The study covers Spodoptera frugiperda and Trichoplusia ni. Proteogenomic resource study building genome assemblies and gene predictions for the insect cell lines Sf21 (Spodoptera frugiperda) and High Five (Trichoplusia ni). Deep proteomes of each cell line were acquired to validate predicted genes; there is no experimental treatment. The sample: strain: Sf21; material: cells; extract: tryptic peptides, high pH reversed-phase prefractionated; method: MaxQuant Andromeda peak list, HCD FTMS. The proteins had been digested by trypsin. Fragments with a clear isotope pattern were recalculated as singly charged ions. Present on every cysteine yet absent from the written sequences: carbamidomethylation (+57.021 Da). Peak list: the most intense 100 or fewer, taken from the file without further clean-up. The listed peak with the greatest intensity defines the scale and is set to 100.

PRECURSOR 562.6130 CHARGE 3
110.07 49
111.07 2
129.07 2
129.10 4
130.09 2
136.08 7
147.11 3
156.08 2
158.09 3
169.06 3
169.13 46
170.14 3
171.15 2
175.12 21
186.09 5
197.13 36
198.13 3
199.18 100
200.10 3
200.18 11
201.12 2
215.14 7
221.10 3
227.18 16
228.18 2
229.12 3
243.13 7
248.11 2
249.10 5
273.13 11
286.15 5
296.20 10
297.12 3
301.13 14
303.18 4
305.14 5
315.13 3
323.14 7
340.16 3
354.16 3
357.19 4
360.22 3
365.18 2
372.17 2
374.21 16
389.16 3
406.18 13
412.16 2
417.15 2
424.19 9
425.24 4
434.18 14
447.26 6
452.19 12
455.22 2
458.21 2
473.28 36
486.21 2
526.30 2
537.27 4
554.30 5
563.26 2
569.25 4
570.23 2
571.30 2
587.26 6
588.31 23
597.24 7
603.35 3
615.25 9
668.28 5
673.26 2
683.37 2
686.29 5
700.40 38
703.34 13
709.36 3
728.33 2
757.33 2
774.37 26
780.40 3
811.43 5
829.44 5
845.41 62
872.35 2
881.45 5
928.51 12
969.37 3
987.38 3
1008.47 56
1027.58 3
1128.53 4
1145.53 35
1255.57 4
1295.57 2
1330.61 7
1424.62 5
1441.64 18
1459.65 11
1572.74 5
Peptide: LIEGQHYAADDVAQR
Conf.: almost certain, 99%
Calculated mass: 1684.8169 Da; Error: +0.2 ppm; Backbone bonds with an ion: 13 of 14; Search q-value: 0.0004
Fragment assignments: 110.07 imm(H) | 111.07 imm(H) isotope | 136.08 imm(Y) | 158.09 y1-NH3 | 175.12 y1 | 186.09 internal-GQ | 199.18 a2 | 200.10 internal-AQ | 200.18 a2 isotope | 215.14 internal-IE-CO | 227.18 b2 | 228.18 b2 isotope | 243.13 internal-IE | 273.13 internal-HY-CO | 286.15 y2-NH3 | 297.12 internal-EGQ-H2O | 301.13 internal-HY | 303.18 y2 | 315.13 internal-EGQ | 323.14 internal-GQH | 357.19 y3-NH3 | 372.17 internal-HYA | 374.21 y3 | 452.19 internal-EGQH | 473.28 y4 | 486.21 internal-GQHY | 588.31 y5 | 703.34 y6 | 774.37 y7 | 845.41 y8 | 1008.47 y9 | 1145.53 y10 | 1255.57 y11-H2O | 1330.61 y12 | 1441.64 y13-H2O | 1459.65 y13 | 1572.74 y14